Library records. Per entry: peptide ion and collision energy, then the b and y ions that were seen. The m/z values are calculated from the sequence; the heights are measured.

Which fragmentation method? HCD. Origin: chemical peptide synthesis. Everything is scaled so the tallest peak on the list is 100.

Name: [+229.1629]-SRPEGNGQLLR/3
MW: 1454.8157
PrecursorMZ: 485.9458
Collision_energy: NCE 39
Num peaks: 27
175.119 100 y1
237.155 21 b2^2
285.682 1 b3^2
288.203 15 y2
317.202 6 b1
350.203 17 b4^2
350.709 5 y6^2
378.714 2 b5^2
379.219 1 y7^2
401.287 16 y3
435.735 8 b6^2
464.246 20 b7^2
492.267 5 y9^2
528.275 88 b8^2
529.346 4 y4
570.318 2 y10^2
584.817 25 b9^2
586.367 14 y5
641.359 9 b10^2
700.410 6 y6
757.432 15 y7
870.463 1 b6
886.474 4 y8
927.485 2 b7
983.527 12 y9
1055.543 6 b8
1168.627 1 b9

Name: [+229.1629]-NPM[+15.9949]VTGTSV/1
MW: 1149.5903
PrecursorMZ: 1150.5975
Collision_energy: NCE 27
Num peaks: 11
344.213 100 b1
441.266 6 b2
464.235 4 y5
563.304 4 y6
588.301 23 b3
687.370 58 b4
788.417 42 b5
807.392 87 y8
845.439 16 b6
946.487 39 b7
1033.519 26 b8

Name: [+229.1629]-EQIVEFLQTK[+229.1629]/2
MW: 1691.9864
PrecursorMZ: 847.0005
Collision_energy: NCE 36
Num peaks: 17
359.213 70 b1
376.276 51 y1
477.323 58 y2
487.271 100 b2
600.355 71 b3
605.382 44 y3
699.424 47 b4
718.466 32 y4
828.466 61 b5
865.534 30 y5
975.535 33 b6
994.577 29 y6
1088.619 18 b7
1093.646 25 y7
1206.729 7 y8
1216.677 10 b8
1334.788 5 y9

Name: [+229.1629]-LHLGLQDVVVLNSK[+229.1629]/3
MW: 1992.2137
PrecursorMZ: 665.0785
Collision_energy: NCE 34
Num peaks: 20
325.713 4 b4^2
376.276 7 y1
382.255 3 b5^2
446.284 10 b6^2
463.308 13 y2
480.313 4 b2
503.798 100 b7^2
553.332 66 b8^2
577.351 33 y3
593.397 3 b3
602.866 35 b9^2
650.419 3 b4
652.400 6 b10^2
690.435 22 y4
763.503 3 b5
789.503 14 y5
888.572 6 y6
1006.588 2 b7
1105.657 2 b8
1204.725 1 b9

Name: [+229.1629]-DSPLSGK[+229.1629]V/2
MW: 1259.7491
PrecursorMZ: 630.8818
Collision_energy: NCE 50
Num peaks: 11
345.197 100 b1
432.229 37 b2
475.344 8 y2
529.282 9 b3
532.366 13 y3
619.398 18 y4
642.366 14 b4
729.398 5 b5
732.482 3 y5
829.534 4 y6
916.567 3 y7

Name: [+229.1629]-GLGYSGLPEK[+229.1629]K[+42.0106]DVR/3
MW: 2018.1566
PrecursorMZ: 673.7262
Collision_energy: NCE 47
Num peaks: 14
175.119 42 y1
274.187 100 y2
287.192 23 b1
389.214 2 y3
400.276 13 b2
457.297 28 b3
559.320 2 y4
571.840 1 y7^2
620.361 15 b4
707.393 14 b5
764.414 18 b6
877.498 5 b7
1103.593 1 b9
1142.673 3 y7

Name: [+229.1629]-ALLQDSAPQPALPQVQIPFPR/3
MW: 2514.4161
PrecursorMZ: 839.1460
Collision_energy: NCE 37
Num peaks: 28
175.119 3 y1
272.172 5 y2
301.207 8 b1
414.291 22 b2
419.240 2 y3
516.293 30 y4
527.375 28 b3
541.311 9 y9^2
597.853 1 y10^2
629.377 7 y5
655.434 15 b4
681.898 1 y12^2
757.436 11 y6
770.461 35 b5
856.504 15 y7
857.493 48 b6
928.530 67 b7
984.562 6 y8
1025.583 1 b8
1081.615 100 y9
1153.641 19 b9
1194.699 10 y10
1265.736 5 y11
1321.731 3 b11
1362.789 39 y12
1434.815 2 b12
1490.848 2 y13
1587.901 4 y14

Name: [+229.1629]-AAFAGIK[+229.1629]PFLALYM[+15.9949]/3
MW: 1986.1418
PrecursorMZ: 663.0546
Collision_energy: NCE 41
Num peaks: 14
166.053 80 y1
301.207 15 b1
329.117 39 y2
372.244 19 b2
519.313 14 b3
559.360 100 b7^2
590.350 12 b4
607.887 6 b8^2
647.371 13 b5
681.421 59 b9^2
737.963 51 b10^2
760.456 11 b6
773.482 56 b11^2
830.024 5 b12^2